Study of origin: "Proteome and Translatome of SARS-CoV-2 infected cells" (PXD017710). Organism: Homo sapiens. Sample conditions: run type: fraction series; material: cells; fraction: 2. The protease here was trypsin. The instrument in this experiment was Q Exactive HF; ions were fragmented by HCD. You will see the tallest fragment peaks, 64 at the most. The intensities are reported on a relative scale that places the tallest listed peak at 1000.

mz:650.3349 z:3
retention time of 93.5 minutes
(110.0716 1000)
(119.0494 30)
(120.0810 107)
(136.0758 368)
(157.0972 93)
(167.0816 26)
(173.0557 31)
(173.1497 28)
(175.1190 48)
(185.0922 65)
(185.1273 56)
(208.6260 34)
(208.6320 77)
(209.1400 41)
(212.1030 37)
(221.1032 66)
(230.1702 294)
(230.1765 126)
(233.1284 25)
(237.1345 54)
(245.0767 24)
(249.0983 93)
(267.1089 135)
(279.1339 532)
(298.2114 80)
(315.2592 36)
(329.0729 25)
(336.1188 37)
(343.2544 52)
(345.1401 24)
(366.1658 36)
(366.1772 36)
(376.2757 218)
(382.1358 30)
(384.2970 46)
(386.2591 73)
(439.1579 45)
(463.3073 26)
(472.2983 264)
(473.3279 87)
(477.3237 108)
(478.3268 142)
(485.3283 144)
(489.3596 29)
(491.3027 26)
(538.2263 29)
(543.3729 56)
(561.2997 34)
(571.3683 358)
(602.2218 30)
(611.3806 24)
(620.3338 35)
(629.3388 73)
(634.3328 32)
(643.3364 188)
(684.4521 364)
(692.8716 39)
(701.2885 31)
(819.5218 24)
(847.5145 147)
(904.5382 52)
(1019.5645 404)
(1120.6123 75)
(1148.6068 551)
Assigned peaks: 279.1339 (y2), 366.1658 (y3), 343.2544 (b1), 472.2983 (b2), 571.3683 (b3), 684.4521 (b4), 847.5145 (b5), 904.5382 (b6), 1019.5645 (b7), 1148.6068 (b8), 643.3364 (b9^2), 692.8716 (b10^2), 634.3328 (b9-H2O^2), 315.2592 (a1), 543.3729 (a3), 819.5218 (a5), 1120.6123 (a8), 157.0972 (SP-CO internal), 167.0816 (SP-H2O internal), 173.0557 (GD internal), 185.0922 (SP internal), 209.1400 (HV-CO internal), 237.1345 (HV internal), 245.0767 (DE internal), 249.0983 (EH-H2O internal), 267.1089 (EH internal), 336.1188 (YGD internal), 366.1772 (EHV internal), 382.1358 (DEH internal), 439.1579 (GDEH internal), 110.0716 (immonium H), 136.0758 (immonium Y), 230.1702 (cleaved tag)
Rank 1: [+229.1629]-IEVLYGDEHVAQSPY - 99%
Modifications: a TMT 6/10/11-plex tag on the N-terminus | Chemical formula: C86[13C]4H134N19[15N]O28 | Calculated monoisotopic mass: 1947.9781 Da | Intensity explained: 74% | Source protein: Protein O-glucosyltransferase 3 (POGLUT3, Q7Z4H8) | Organism: Homo sapiens | Precursor neutral mass: 1947.983 Da | Order taken from the database: A11-Q12, P14-Y15